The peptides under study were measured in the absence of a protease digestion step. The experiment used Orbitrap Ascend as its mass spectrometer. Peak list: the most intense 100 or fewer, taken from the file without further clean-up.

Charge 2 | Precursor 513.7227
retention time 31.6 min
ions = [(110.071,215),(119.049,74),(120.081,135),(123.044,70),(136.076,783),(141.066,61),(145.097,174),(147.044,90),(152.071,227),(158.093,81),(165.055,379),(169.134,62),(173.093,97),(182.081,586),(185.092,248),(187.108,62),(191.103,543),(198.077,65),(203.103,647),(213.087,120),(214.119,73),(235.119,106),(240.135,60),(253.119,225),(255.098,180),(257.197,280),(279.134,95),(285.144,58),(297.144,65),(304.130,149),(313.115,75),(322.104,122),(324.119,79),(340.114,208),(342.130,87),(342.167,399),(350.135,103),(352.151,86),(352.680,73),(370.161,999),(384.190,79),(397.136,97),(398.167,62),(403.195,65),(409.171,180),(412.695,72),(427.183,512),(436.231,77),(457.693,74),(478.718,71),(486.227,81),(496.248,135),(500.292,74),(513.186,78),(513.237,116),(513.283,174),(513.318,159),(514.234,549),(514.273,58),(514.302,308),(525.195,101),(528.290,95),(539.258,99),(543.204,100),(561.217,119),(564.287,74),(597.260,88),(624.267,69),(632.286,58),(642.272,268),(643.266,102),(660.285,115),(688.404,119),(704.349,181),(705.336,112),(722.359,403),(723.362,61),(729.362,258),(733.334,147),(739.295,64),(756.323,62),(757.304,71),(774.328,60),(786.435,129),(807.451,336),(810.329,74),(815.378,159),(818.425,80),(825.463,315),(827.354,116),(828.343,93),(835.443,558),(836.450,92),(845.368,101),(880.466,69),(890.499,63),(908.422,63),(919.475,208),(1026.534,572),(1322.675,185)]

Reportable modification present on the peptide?
None to report.

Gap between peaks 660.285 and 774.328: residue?
Taking the difference yields 114.043, in agreement with asparagine (N), residue mass 114.043.

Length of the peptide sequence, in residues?
Length: 9 residues.

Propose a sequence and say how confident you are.
ETESNVNAY
Confidence: confident
Close rivals: none in contention

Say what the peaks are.
m/z 136.076: immonium Y
m/z 203.103: a2
m/z 182.081: y1
m/z 642.272: b6-H2O
m/z 253.119: y2
m/z 213.087: b2-H2O
m/z 561.217: b5
m/z 827.354: b8-H2O
m/z 660.285: b6
m/z 350.135: y3-NH3
m/z 845.368: b8
m/z 543.204: b5-H2O
m/z 828.343: b8-NH3
m/z 342.130: b3-H2O
m/z 757.304: b7-NH3
m/z 756.323: b7-H2O
m/z 774.328: b7
m/z 632.286: a6

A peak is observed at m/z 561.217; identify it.
m/z 561.217 is assigned as b5, that is, the first 5 residues (ETESN), charge 1+.

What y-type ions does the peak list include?
y1 and y2.